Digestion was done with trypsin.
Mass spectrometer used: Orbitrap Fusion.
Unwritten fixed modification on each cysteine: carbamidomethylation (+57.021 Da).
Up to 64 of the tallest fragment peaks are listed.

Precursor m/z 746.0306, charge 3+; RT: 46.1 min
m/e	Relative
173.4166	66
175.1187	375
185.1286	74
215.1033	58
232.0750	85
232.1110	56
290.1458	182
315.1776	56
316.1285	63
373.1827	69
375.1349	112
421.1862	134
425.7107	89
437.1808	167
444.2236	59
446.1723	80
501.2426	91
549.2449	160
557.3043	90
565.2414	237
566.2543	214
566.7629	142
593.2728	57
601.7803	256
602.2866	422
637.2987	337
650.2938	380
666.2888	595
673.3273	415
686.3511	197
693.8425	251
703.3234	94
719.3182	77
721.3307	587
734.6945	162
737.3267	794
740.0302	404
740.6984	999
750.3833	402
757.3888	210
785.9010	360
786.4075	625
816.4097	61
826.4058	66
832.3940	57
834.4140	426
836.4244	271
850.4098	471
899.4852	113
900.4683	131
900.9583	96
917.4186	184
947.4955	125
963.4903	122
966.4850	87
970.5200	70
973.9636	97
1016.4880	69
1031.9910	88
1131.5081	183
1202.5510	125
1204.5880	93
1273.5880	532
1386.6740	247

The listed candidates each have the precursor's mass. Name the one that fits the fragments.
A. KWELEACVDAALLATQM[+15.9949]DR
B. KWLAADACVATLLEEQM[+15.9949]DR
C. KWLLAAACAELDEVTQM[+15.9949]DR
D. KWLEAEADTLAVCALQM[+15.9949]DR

It's A: KWELEACVDAALLATQM[+15.9949]DR. Matched b and y fragment ions: 28 for A, 8 for B, 10 for C and 10 for D.

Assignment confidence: very high, 99%
Peak annotations: 175.12: y1, 290.15: y2, 437.18: y3, 565.24: y4, 666.29: y5, 737.33: y6, 850.41: y7, 425.71: y7^2, 963.49: y8, 315.18: b2, 444.22: b3, 557.30: b4, 686.35: b5, 757.39: b6, 917.42: b7, 1016.49: b8, 1131.51: b9, 566.25: b9^2, 1202.55: b10, 601.78: b10^2, 1273.59: b11, 637.30: b11^2, 1386.67: b12, 693.84: b12^2, 750.38: b13^2, 785.90: b14^2, 836.42: b15^2, 973.96: b17^2, 373.18: y3-64, 501.24: y4-64, 673.33: y6-64, 719.32: y6-18, 786.41: y7-64, 832.39: y7-18, 602.29: y11-17^2, 593.27: b10-17^2, 740.03: precursor-18^3, 185.13: internal AL, 215.10: internal VD, 232.08: internal AC, 316.13: internal WE, 375.13: internal CVD, 446.17: internal ACVD